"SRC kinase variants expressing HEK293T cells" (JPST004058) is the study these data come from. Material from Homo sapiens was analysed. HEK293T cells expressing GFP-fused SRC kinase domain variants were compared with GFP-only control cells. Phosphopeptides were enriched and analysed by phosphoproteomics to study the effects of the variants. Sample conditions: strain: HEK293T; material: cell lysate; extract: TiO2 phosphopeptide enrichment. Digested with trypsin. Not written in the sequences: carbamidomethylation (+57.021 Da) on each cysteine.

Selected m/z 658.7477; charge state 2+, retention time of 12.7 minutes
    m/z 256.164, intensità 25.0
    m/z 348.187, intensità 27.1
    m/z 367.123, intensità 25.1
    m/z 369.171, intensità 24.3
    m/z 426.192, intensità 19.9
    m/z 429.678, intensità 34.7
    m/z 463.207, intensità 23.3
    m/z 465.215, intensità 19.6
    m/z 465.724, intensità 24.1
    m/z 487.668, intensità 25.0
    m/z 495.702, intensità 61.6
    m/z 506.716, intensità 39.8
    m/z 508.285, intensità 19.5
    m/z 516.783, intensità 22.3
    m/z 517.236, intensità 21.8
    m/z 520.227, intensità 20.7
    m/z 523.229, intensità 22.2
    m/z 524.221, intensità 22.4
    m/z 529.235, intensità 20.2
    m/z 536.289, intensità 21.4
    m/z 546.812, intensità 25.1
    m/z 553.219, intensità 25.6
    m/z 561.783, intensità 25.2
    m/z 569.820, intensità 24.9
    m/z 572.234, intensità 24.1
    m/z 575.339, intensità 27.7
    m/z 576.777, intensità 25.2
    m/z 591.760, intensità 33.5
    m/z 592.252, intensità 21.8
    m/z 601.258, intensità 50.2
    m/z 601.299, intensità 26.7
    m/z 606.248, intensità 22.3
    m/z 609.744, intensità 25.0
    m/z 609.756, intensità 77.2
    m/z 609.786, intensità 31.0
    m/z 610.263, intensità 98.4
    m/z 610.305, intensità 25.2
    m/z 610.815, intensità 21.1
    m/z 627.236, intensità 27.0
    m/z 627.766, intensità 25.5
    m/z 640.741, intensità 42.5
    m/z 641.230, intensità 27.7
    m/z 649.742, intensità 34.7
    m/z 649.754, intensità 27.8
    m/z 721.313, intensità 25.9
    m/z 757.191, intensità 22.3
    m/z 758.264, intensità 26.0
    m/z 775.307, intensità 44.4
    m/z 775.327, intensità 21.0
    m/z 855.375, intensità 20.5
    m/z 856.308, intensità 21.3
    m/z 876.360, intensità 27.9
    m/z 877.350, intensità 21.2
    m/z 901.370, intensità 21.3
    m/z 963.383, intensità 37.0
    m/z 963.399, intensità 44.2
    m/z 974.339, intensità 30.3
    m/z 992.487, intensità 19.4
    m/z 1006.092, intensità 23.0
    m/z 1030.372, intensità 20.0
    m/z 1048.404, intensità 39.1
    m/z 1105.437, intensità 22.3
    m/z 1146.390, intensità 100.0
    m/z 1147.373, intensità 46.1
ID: LDAS(ph)EEEDSNK
Assignment confidence: 95%
Other possibilities: -
Elemental formula: C48H78N13O28P; Calculated mass: 1315.4817 Da; Mass error: -0.6 ppm; Explained intensity: 23%; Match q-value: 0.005; Source protein: Zinc finger Ran-binding domain-containing protein 2 (ZRANB2, O95218); Position in protein: 185-195; Cleavage: one end was not made by the enzyme; Order not fixed by the main ion series: L1-E5, S9-K11
What each peak is: 348.187 = y3 | 369.171 = b4-H3PO4 | 463.207 = y4 | 495.702 = y9-H3PO4^2 | 553.219 = y10-H3PO4^2 | 592.252 = y5 | 609.756 = p-H3PO4^2 | 610.263 = p-H3PO4^2 13C | 649.742 = p-H2O^2 | 721.313 = y6 | 1105.437 = y10-H3PO4